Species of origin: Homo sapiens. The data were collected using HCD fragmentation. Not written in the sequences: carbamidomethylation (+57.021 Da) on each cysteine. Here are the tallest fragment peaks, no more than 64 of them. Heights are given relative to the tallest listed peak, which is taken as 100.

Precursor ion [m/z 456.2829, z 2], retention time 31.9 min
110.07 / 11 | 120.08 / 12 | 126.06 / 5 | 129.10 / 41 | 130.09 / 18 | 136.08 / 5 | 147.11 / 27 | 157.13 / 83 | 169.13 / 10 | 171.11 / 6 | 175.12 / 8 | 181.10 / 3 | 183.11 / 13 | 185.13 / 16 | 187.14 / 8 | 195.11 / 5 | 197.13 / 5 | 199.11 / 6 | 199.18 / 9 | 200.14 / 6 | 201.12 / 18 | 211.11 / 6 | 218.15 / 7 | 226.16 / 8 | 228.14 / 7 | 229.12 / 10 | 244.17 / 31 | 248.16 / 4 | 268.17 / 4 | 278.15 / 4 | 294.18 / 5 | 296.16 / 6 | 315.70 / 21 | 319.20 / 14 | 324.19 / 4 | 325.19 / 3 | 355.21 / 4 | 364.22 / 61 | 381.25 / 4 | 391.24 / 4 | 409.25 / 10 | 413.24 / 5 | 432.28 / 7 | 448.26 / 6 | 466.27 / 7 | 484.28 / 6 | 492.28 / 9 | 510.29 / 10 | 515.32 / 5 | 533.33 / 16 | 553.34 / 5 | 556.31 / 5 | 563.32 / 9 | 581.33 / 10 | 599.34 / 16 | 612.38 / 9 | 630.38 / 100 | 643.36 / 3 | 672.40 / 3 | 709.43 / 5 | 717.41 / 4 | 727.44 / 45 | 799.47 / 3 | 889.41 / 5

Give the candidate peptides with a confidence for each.
1. AIPPTLTAK (confidence 99%)

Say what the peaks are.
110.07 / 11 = ? | 120.08 / 12 = ? | 126.06 / 5 = ? | 129.10 / 41 = y1-H2O+ | 130.09 / 18 = y1-NH3+ | 136.08 / 5 = ? | 147.11 / 27 = y1+ | 157.13 / 83 = a2+ | 169.13 / 10 = ? | 171.11 / 6 = internal-PT-CO | 175.12 / 8 = ? | 181.10 / 3 = internal-PT-H2O | 183.11 / 13 = ? | 185.13 / 16 = b2+ | 187.14 / 8 = ? | 195.11 / 5 = internal-PP | 197.13 / 5 = ? | 199.11 / 6 = internal-PT | 199.18 / 9 = ? | 200.14 / 6 = y2-H2O+ | 201.12 / 18 = y2-NH3+ | 211.11 / 6 = ? | 218.15 / 7 = y2+ | 226.16 / 8 = ? | 228.14 / 7 = ? | 229.12 / 10 = ? | 244.17 / 31 = ? | 248.16 / 4 = ? | 268.17 / 4 = ? | 278.15 / 4 = internal-PPT-H2O | 294.18 / 5 = ? | 296.16 / 6 = internal-PPT | 315.70 / 21 = y6++ | 319.20 / 14 = y3+ | 324.19 / 4 = ? | 325.19 / 3 = ? | 355.21 / 4 = y7-H2O++ | 364.22 / 61 = y7++ | 381.25 / 4 = ? | 391.24 / 4 = ? | 409.25 / 10 = internal-IPPT | 413.24 / 5 = internal-PTLT | 432.28 / 7 = y4+ | 448.26 / 6 = ? | 466.27 / 7 = ? | 484.28 / 6 = internal-PTLTA | 492.28 / 9 = ? | 510.29 / 10 = internal-PPTLT | 515.32 / 5 = y5-H2O+ | 533.33 / 16 = y5+ | 553.34 / 5 = ? | 556.31 / 5 = ? | 563.32 / 9 = ? | 581.33 / 10 = internal-PPTLTA | 599.34 / 16 = ? | 612.38 / 9 = y6-H2O+ | 630.38 / 100 = y6+ | 643.36 / 3 = ? | 672.40 / 3 = ? | 709.43 / 5 = y7-H2O+ | 717.41 / 4 = ? | 727.44 / 45 = y7+ | 799.47 / 3 = ? | 889.41 / 5 = ?

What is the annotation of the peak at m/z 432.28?
That's y4+ at m/z 432.28, in other words the last 4 residues (LTAK), charge 1+.

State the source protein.
Amine oxidase [flavin-containing] A (MAOA, P21397), residues 272 to 280.